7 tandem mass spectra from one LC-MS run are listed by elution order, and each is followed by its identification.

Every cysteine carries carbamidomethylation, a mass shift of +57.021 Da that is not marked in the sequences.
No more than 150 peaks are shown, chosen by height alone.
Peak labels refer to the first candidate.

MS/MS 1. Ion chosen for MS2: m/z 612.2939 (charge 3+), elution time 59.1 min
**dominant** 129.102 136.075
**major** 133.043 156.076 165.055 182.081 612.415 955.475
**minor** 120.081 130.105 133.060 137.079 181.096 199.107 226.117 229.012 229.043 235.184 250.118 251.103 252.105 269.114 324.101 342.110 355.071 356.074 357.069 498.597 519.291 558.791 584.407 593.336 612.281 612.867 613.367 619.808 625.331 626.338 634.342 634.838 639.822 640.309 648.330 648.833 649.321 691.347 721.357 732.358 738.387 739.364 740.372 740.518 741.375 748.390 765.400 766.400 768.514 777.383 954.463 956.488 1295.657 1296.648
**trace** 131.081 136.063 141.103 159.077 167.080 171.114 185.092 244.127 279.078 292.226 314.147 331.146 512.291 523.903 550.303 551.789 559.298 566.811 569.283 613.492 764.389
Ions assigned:
y1	182.081
y2	342.110
b4	519.291
b10	1295.657
b10++	648.330
y2-H2O	324.101
b2-NH3	226.117
b10-NH3++	639.822
imm. C(cam)	133.043
imm. Y	136.075
imm. Y isotope	137.079
b10++ isotope	648.833
Putative peptide: KNIYKEIENYPTCY
Match confidence: highly likely, 90%
Mods: only the fixed ones
Share of listed intensity explained: 31%
Source protein: Gamma-soluble NSF attachment protein (NAPG, Q99747)
Neutral mass: 1833.860 Da

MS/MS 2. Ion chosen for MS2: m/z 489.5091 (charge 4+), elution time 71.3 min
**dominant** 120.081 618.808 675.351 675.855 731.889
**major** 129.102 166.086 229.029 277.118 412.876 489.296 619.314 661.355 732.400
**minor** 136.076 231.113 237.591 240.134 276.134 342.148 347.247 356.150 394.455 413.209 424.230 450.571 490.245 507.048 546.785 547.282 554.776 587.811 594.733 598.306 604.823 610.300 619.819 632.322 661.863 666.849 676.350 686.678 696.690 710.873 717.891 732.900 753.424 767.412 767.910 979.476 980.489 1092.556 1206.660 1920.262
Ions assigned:
y1	166.086
b10++	618.808
b10+++	412.876
b11++	675.351
b11+++	450.571
b12++	731.889
b13++	767.412
y2-H2O	276.134
y2-NH3	277.118
b2-H2O	240.134
b10-NH3++	610.300
imm. F	120.081
b10+++ isotope	413.209
b10++ isotope	619.314
b10++ 2nd isotope	619.819
b11++ isotope	675.855
b11++ 2nd isotope	676.350
b13++ isotope	767.910
Putative peptide: KEPVSRHLCELLAQQF
Match confidence: highly likely, 90%
Mods: only the fixed ones
Share of listed intensity explained: 57%
Source protein: AP-2 complex subunit alpha-1 (AP2A1, O95782)
Neutral mass: 1954.007 Da

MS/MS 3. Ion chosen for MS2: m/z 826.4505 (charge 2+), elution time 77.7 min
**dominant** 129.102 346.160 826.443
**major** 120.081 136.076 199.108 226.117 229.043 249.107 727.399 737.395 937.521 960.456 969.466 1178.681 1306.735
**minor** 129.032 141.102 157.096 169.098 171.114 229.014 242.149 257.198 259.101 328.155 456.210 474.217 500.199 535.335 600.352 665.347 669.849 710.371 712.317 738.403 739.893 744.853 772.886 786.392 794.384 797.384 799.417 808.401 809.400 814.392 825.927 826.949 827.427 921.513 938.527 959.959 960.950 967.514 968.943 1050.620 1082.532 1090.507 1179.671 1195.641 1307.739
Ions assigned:
y2	249.107
y3	346.160
y4	474.217
b6	727.399
b8	937.521
b9	1050.620
b10	1178.681
b11	1306.735
y3-H2O	328.155
y4-H2O	456.210
b6-NH3	710.371
parent++	826.443
parent++ isotope	826.949
b8 isotope	938.527
b11 isotope	1307.739
Putative peptide: KLEENLPILQQPTE
Match confidence: highly likely, 90%
Mods: none
Share of listed intensity explained: 35%
Source protein: Perilipin-3 (PLIN3, O60664)
Neutral mass: 1650.886 Da

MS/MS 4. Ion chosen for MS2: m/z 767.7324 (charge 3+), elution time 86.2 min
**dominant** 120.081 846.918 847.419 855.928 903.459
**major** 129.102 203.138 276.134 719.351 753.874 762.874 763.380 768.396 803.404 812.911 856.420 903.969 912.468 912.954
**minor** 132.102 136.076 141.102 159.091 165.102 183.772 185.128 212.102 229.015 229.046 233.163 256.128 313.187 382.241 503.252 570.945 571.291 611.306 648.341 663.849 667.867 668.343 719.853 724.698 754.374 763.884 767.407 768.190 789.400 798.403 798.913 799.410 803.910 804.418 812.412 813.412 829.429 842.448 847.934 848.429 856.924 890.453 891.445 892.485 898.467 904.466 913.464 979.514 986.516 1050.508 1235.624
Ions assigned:
y1	132.102
y2	203.138
b13++	719.351
b14++	762.874
b15++	812.412
b16++	855.928
b17++	912.468
y2-H2O	185.128
y3-H2O	313.187
b3-H2O++	141.102
b4-H2O	382.241
b11-NH3	1235.624
b14-H2O++	753.874
b15-H2O++	803.404
b16-H2O++	846.918
b17-H2O++	903.459
internal FQ	276.134
imm. F	120.081
imm. Y	136.076
b13++ isotope	719.853
b14-H2O++ isotope	754.374
b14++ isotope	763.380
b14++ 2nd isotope	763.884
b15-H2O++ isotope	803.910
b15-H2O++ 2nd isotope	804.418
b15++ isotope	812.911
b15++ 2nd isotope	813.412
b16-H2O++ isotope	847.419
b17-H2O++ isotope	903.969
b17-H2O++ 2nd isotope	904.466
Putative peptide: KAVTGYRDPYTGQSVSLFQAL
Match confidence: highly likely, 90%
Mods: none
Share of listed intensity explained: 62%
Source protein: Plectin (PLEC, Q15149)
Neutral mass: 2300.175 Da

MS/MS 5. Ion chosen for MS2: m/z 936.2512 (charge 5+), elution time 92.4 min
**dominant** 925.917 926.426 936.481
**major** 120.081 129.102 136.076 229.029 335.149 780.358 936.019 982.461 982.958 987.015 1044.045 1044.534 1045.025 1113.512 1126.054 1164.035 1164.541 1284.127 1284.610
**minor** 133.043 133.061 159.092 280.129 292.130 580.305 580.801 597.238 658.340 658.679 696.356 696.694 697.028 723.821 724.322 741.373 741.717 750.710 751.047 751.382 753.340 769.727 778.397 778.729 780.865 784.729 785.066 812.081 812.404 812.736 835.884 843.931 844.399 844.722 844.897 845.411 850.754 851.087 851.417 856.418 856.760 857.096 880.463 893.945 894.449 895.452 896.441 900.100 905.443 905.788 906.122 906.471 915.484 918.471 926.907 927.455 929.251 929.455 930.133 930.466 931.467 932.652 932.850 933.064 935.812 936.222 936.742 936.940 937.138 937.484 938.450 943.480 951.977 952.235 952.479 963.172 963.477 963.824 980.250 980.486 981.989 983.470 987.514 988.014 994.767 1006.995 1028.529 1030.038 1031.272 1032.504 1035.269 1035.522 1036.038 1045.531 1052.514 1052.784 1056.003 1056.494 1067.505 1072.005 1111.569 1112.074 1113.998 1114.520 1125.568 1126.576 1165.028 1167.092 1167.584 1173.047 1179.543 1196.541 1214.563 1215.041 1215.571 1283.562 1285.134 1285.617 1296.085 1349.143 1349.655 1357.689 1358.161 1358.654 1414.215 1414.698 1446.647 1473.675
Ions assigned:
y2	335.149
y4	597.238
y6	753.340
y8	938.450
y9	1067.505
y10	1196.541
y11	1283.562
y12	1446.647
y12++	723.821
y13++	780.358
y14++	844.399
y15++	925.917
y16++	982.461
y17++	1056.003
y18++	1113.512
y19++	1164.035
y20++	1214.563
y21++	1296.085
b17++	987.015
b17+++	658.340
b18++	1044.045
b18+++	696.356
b19++	1125.568
b19+++	750.710
b22++	1284.127
b22+++	856.418
b23++	1357.689
b23+++	905.443
b24++	1414.215
y14-NH3++	835.884
b18-NH3++	1035.522
b20-H2O++	1167.092
b23-NH3++	1349.143
parent-H2O^5	932.652
parent-NH3^5	932.850
internal YQ	292.130
imm. F	120.081
imm. C(cam)	133.043
imm. Y	136.076
b17+++ isotope	658.679
b18+++ isotope	696.694
b18+++ 2nd isotope	697.028
y12++ isotope	724.322
b19+++ isotope	751.047
b19+++ 2nd isotope	751.382
y13++ isotope	780.865
y14++ isotope	844.897
b22+++ isotope	856.760
b22+++ 2nd isotope	857.096
y15++ isotope	926.426
y16++ isotope	982.958
b17++ isotope	987.514
b17++ 2nd isotope	988.014
y19++ isotope	1164.541
b20-H2O++ isotope	1167.584
b23-NH3++ isotope	1349.655
Putative peptide: KTTIQRGLVLRNESCSENYTTDFIYQLYSEEGKGVFDCR
Match confidence: highly likely, 90%
Mods: only the fixed ones
Share of listed intensity explained: 46%
Source protein: ATP-dependent 6-phosphofructokinase, platelet type (PFKP, Q01813)
Neutral mass: 4676.220 Da

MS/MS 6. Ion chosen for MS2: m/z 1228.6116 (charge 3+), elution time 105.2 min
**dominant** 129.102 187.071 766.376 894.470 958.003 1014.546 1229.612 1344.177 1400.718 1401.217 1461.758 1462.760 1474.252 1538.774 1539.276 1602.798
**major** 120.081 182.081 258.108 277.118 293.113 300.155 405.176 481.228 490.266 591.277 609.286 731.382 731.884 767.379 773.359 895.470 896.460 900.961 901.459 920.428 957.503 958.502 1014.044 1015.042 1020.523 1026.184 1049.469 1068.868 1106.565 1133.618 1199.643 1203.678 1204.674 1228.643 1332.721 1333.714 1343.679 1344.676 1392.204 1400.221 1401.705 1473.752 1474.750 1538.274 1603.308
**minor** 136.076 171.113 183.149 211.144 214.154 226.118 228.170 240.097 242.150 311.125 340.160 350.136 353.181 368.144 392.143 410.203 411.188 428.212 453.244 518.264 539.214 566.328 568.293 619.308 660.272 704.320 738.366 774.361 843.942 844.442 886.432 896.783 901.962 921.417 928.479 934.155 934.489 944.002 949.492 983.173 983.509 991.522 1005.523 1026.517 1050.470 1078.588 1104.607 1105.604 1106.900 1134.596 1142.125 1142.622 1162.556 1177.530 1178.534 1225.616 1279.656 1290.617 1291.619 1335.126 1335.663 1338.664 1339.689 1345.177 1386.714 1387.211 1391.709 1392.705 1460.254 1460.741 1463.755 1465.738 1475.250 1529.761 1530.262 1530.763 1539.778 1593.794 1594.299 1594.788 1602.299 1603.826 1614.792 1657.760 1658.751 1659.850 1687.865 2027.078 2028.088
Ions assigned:
y1	182.081
y2	311.125
y3	368.144
y4	481.228
y5	609.286
y13	1657.760
y21++	1290.617
b2	228.170
b4	490.266
b5	619.308
b6	766.376
b7	894.470
b8	991.522
b9	1104.607
b10	1203.678
b11	1332.721
b12	1461.758
b12++	731.382
b14++	843.942
b15++	900.961
b16++	957.503
b17	2027.078
b17++	1014.044
b19++	1142.125
b22++	1343.679
b23++	1400.221
b24++	1473.752
b25++	1538.274
b26++	1602.299
y2-H2O	293.113
y3-H2O	350.136
y5-H2O	591.277
b2-NH3	211.144
b17-NH3++	1005.523
b19-NH3++	1133.618
b23-NH3++	1391.709
b25-NH3++	1529.761
b26-NH3++	1593.794
internal LG	171.113
internal GE	187.071
internal QL-CO	214.154
internal PQ	226.118
internal EQ-H2O	240.097
internal QL	242.150
internal EQ	258.108
internal EF	277.118
internal LGE	300.155
internal PQN	340.160
internal FDE	392.143
internal FEQ	405.176
internal EQLG	428.212
internal PQNL	453.244
internal LFEQ	518.264
internal FDEF	539.214
internal PQNLI	566.328
internal PLVEE	568.293
imm. F	120.081
imm. Y	136.076
b12++ isotope	731.884
b6 isotope	767.379
b14++ isotope	844.442
b7 isotope	895.470
b15++ isotope	901.459
b15++ 2nd isotope	901.962
b16++ isotope	958.003
b16++ 2nd isotope	958.502
b17++ isotope	1014.546
b17++ 2nd isotope	1015.042
b9 isotope	1105.604
b19++ isotope	1142.622
b10 isotope	1204.674
b11 isotope	1333.714
b22++ isotope	1344.177
b22++ 2nd isotope	1344.676
b22++ 3rd isotope	1345.177
b23-NH3++ isotope	1392.204
b23-NH3++ 2nd isotope	1392.705
b23++ isotope	1400.718
b23++ 2nd isotope	1401.217
b12 isotope	1462.760
b12 2nd isotope	1463.755
b24++ isotope	1474.252
b24++ 2nd isotope	1474.750
b24++ 3rd isotope	1475.250
b25-NH3++ isotope	1530.262
b25-NH3++ 2nd isotope	1530.763
b25++ isotope	1538.774
b25++ 2nd isotope	1539.276
b25++ 3rd isotope	1539.778
b26-NH3++ isotope	1594.299
b26-NH3++ 2nd isotope	1594.788
y13 isotope	1658.751
b17 isotope	2028.088
Putative peptide: KVFDEFKPLVEEPQNLIKQNCELFEQLGEY
Match confidence: almost certain, 99%
Mods: only the fixed ones
Share of listed intensity explained: 70%
Source protein: Albumin (ALB, P02768)
Neutral mass: 3682.813 Da

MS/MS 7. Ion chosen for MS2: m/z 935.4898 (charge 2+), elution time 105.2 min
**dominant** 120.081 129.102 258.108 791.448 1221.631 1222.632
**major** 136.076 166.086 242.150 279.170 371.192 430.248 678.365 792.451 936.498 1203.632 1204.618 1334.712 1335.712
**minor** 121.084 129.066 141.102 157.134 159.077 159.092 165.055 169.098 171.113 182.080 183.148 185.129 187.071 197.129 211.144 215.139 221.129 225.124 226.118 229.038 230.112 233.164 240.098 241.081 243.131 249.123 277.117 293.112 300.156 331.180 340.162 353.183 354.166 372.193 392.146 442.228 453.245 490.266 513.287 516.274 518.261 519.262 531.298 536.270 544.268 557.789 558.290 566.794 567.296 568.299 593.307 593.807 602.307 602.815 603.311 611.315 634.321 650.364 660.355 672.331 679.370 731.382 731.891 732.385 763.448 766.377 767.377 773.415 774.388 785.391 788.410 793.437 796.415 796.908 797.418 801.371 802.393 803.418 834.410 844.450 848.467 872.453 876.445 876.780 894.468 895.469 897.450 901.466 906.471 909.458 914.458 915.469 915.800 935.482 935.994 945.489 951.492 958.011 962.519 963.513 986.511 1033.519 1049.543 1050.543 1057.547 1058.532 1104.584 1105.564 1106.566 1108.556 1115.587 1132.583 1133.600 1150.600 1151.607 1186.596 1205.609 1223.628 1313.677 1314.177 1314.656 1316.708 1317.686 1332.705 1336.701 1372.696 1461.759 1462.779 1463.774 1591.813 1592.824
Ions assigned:
y1	166.086
y2	279.170
y4	536.270
b3	331.180
b4	430.248
b5	531.298
b6	678.365
b7	791.448
b8	848.467
b9	962.519
b10	1049.543
b11	1150.600
b12	1221.631
b12++	611.315
b13	1334.712
b14	1462.779
b14++	731.891
b15	1591.813
b15++	796.415
y4-H2O	518.261
y15-H2O	1592.824
b5-H2O	513.287
b6-H2O	660.355
b9-NH3	945.489
b10-H2O++	516.274
b11-H2O	1132.583
b11-H2O++	566.794
b12-H2O	1203.632
b12-NH3	1204.618
b12-H2O++	602.307
b13-H2O	1316.708
b13-NH3	1317.686
b16-NH3++	844.450
a7	763.448
internal AI-CO	157.134
internal AV	171.113
internal AI	185.129
internal TF-CO	221.129
internal QE-CO	230.112
internal QE-H2O	240.098
internal IQ	242.150
internal TF	249.123
internal QE	258.108
internal IQE-H2O	353.183
internal IQE	371.192
internal AIQE	442.228
imm. F	120.081
imm. F isotope	121.084
internal IQE isotope	372.193
y4-H2O isotope	519.262
b11-H2O++ isotope	567.296
b6 isotope	679.370
b7 isotope	792.451
b10 isotope	1050.543
b11 isotope	1151.607
b12 isotope	1222.632
b12 2nd isotope	1223.628
b13 isotope	1335.712
b14 isotope	1463.774
Putative peptide: KMAVTFIGNSTAIQELF
Match confidence: almost certain, 99%
Mods: none
Share of listed intensity explained: 52%
Source protein: Tubulin beta chain (TUBB, P07437)
Neutral mass: 1868.965 Da

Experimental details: Sample source (organism): Homo sapiens. The sample: material: frontal cortex; clinical group: Alzheimer's disease. The protease used was Lys-N. Mass spectrometer: Orbitrap Eclipse. Fragmentation method: HCD.